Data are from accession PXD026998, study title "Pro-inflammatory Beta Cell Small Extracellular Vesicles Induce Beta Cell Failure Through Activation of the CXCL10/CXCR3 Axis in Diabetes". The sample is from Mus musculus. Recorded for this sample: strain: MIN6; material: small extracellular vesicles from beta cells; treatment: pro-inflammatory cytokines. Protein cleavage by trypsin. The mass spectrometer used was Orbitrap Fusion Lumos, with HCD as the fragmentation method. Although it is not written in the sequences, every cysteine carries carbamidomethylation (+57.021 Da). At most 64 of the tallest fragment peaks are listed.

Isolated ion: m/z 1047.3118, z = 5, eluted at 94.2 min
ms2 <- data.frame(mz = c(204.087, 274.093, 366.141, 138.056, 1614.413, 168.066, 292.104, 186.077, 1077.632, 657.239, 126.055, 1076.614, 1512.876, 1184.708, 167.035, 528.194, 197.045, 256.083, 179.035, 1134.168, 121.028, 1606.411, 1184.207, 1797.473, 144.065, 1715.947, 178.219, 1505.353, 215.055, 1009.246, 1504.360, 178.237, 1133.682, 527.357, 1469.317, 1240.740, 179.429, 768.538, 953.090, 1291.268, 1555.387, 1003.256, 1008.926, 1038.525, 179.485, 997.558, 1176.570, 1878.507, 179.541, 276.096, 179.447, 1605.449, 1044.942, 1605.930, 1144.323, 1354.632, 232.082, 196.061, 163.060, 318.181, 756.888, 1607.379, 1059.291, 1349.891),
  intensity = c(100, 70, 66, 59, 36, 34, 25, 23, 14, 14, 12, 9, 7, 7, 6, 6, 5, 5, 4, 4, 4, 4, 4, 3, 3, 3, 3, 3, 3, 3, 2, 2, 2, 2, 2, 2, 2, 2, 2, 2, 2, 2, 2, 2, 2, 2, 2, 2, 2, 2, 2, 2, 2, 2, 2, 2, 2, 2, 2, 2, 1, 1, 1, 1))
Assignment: VTNETLTLTFTVLQDIPVRDLKPAIVK carrying about 2206 Da of N-glycan of unsettled composition, taking the precursor as the M+2 isotope peak
Probability: 90%
Neutral mass: 5231.523 Da
Peak labels:
y5 527.357
y7 +LK 768.538
y17 2+ 953.090
y20 2+ +LTF 1133.682
y21 2+ +T 1184.207
y22 2+ +L 1240.740
y23 2+ +T 1291.268
HexNAc fragment oxonium 138.056
HexNAc fragment oxonium 144.065
HexNAc-2H2O oxonium 168.066
HexNAc-H2O oxonium 186.077
HexNAc oxonium 204.087
NeuAc-H2O oxonium 274.093
NeuAc oxonium 292.104
HexHexNAc oxonium 366.141
Hex2HexNAc oxonium 528.194
HexHexNAcNeuAc oxonium 657.239
Y0 3+ 1008.926
Y1 3+ 1076.614
Y2 3+ 1144.323
Y0 2+ 1512.876
Y1 2+ 1614.413
Y2 2+ 1715.947
y21 2+ iso1 1184.708